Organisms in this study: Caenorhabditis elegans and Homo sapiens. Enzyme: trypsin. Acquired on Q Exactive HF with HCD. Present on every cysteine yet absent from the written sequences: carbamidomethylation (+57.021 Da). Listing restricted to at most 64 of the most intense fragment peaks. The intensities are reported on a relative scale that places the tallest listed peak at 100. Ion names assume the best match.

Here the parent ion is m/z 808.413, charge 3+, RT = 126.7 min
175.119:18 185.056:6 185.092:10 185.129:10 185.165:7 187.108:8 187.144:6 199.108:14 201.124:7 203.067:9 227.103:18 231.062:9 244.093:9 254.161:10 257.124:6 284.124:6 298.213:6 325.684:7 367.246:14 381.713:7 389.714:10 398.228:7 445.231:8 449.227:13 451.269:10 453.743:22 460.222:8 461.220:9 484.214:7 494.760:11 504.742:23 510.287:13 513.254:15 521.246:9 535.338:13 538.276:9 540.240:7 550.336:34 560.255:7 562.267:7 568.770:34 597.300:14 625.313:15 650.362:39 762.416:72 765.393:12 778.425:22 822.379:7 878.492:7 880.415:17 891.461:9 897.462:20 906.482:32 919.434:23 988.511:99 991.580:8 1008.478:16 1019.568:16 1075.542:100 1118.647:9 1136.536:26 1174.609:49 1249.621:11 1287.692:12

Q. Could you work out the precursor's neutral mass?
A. Computed: 2422.217 Da. Method: (m/z − 1.00728) × 3.

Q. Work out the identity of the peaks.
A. 175.12 -> y1; 185.09 -> internal SP; 187.11 -> internal VS; 199.11 -> internal PE-CO; 203.07 -> a2; 227.10 -> internal PE; 231.06 -> b2; 244.09 -> internal DQ; 254.16 -> internal PR; 257.12 -> internal QQ; 284.12 -> internal PAD; 367.25 -> internal PRL; 381.71 -> y6++; 451.27 -> y3; 484.21 -> b4; 494.76 -> y8++; 504.74 -> b9++; 535.34 -> internal PRLPA; 538.28 -> y9++; 540.24 -> internal PADQQ; 550.34 -> y4; 560.26 -> b10-NH3++; 568.77 -> b10++; 597.30 -> b5; 625.31 -> b11++; 650.36 -> internal PRLPAD; 762.42 -> y6; 765.39 -> b7; 880.42 -> b8; 891.46 -> y7; 988.51 -> y8; 1008.48 -> b9; 1075.54 -> y9; 1136.54 -> b10; 1174.61 -> y10; 1249.62 -> b11; 1287.69 -> y11

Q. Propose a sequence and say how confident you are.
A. DDPRLPADQQLVSPEPDVYIR - 99%

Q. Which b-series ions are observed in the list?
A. b2, b4, b5, b7, b8, b9, b10 and b11.